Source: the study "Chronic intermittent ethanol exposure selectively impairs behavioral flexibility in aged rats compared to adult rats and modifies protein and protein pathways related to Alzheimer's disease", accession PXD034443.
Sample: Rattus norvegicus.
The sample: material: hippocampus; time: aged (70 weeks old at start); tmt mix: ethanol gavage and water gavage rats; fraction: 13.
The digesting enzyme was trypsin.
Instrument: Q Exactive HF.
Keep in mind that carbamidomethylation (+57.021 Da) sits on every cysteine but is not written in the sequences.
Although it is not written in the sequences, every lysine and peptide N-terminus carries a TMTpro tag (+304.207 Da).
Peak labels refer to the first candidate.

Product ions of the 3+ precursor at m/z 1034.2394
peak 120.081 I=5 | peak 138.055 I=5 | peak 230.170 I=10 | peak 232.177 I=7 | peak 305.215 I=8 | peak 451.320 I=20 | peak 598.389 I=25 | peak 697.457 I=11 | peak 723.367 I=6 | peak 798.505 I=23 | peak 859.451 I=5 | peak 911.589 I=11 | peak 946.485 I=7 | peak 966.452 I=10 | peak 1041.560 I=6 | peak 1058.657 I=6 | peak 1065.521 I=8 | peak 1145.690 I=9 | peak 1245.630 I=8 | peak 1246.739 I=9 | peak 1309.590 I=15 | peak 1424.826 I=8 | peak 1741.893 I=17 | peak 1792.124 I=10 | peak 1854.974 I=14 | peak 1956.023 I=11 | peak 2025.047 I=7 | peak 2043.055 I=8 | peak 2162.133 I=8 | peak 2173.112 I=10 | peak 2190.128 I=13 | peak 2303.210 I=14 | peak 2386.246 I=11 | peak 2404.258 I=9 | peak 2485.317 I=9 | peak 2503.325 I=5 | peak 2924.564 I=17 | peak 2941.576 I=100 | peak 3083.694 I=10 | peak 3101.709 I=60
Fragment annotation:
y1 +K: 451.32
y2 +F: 598.39
y3 +V: 697.46
y4 +T: 798.51
y5 +I: 911.59
y6 +F: 1058.66
y7 +S: 1145.69
y8 +T: 1246.74
y10 +KL: 1792.12
b4: 723.37
b6 +NE: 966.45
b7 +V: 1065.52
b9 +ED: 1309.59
b10 +K: 1741.89
b11 +L: 1854.97
b12 +T: 1956.02
b13 +S: 2043.06
b14 +F: 2190.13
b15 +I: 2303.21
b16 +T: 2404.26
b17 +V: 2503.33
b13-H2O: 2025.05
b14-NH3: 2173.11
b16-H2O: 2386.25
b17-H2O: 2485.32
a14: 2162.13
F immonium: 120.08
whole tag: 305.22
Peptide matches:
1) GMTENEVEDKLTSFITVFK: 0.99
Chemical formula: C121[13C]21H229N25[15N]6O42S; Monoisotopic mass: 3099.6984 Da; Error: -0.6 ppm